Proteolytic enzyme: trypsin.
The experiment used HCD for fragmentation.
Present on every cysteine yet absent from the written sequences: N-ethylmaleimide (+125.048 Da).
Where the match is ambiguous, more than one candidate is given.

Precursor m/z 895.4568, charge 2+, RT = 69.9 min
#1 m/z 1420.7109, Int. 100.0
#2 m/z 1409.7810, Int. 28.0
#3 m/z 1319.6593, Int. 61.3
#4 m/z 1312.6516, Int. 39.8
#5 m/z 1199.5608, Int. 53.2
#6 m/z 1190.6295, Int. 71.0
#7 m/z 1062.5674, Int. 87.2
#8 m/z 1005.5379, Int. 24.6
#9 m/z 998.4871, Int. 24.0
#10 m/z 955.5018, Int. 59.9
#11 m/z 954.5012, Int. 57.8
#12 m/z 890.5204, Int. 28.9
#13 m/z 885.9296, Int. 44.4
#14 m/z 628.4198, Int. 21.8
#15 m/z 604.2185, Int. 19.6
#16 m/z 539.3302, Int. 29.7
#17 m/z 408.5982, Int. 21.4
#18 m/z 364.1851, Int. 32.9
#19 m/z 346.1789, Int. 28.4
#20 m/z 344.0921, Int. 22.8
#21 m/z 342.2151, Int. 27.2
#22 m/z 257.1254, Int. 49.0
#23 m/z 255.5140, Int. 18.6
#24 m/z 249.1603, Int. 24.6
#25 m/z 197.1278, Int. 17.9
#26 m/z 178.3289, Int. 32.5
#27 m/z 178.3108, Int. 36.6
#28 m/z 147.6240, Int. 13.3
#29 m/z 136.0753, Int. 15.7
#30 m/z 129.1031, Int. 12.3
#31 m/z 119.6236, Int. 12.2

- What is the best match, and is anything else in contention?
  AANITEQGDFDVIQIR (confidence 99%)

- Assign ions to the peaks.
  - b3, 257.1254
- y5, 628.4198
- y7, 890.5204
- y8, 1005.5379
- y9, 1062.5674
- y10, 1190.6295
- y11, 1319.6593
- y12, 1420.7109

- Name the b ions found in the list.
  b3.

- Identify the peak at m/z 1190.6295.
  m/z 1190.6295 is identified as y10, representing the last 10 residues (QGDFDVIQIR), charge 1+.

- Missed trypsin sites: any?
  Zero.